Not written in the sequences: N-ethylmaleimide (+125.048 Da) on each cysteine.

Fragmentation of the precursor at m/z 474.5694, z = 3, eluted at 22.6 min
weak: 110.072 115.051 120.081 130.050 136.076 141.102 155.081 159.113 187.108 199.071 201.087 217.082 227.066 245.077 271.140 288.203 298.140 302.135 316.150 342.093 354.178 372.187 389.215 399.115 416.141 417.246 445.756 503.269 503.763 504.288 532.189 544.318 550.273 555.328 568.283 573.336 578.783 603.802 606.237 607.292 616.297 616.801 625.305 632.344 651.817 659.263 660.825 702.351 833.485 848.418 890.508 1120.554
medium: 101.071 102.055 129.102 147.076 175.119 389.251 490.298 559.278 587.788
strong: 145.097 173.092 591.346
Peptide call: TAEDDGK(gg)TTTIR
Conf.: secure, 99%
Mods: a diglycine remnant of ubiquitin on K7 | Chemical formula: C56H96N18O25 | Monoisotopic mass: 1420.6794 Da | Mass error: +4.9 ppm | Intensity explained: 65% | Bond coverage: 11 of 11 | Protein match: Up-regulated in Daf-2 domain-containing protein (pud-1.2, G5EET8) | Location: 118-129 | Measured neutral mass: 1420.686 Da | Peptide ends: one end was not made by the enzyme
Peaks accounted for:
102.055,imm. E
145.097,a2
155.081,b2-H2O
173.092,b2
175.119,y1
201.087,int AE
217.082,int ED-CO
227.066,int ED-H2O
245.077,int ED
288.203,y2
302.135,b3
389.251,y3
417.246,y6++
445.756,y7++
490.298,y4
503.269,y8++
532.189,b5
573.336,y5-H2O
591.346,y5
616.297,y10-H2O++
616.801,y10-H2O++ 13C
625.305,y10++
651.817,y11-H2O++
660.825,y11++
833.485,y6
890.508,y7
1120.554,y9

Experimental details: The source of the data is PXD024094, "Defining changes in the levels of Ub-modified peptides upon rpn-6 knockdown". Organism: Caenorhabditis elegans. For digestion, trypsin was used. Instrument: Q Exactive HF; fragmentation: HCD.